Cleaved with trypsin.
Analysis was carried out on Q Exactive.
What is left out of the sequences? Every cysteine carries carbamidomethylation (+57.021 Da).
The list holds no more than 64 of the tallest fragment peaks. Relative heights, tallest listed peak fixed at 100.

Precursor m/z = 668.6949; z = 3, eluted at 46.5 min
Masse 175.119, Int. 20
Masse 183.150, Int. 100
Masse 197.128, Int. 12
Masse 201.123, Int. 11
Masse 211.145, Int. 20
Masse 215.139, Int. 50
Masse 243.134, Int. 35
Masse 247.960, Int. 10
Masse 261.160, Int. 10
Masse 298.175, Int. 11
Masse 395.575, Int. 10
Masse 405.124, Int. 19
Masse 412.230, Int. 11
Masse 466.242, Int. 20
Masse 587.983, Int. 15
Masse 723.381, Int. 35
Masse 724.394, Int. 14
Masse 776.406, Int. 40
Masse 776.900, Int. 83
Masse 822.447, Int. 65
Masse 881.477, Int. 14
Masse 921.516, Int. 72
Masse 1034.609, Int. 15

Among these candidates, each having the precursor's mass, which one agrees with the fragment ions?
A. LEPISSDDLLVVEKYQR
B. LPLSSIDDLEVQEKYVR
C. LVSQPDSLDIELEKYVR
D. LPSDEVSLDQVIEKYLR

Candidate A, LEPISSDDLLVVEKYQR.

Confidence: confident, 99%
Peak identities: y1+ = 175.119, y3+ = 466.242, y5+ = 723.381, y6+ = 822.447, y7+ = 921.516, y8+ = 1034.609, y13++ = 776.406, y15++ = 881.477, y15+++ = 587.983, b2+ = 243.134, a2+ = 215.139, internal PI-CO = 183.150, internal IS = 201.123, internal PI = 211.145, internal PIS = 298.175, internal SSDD = 405.124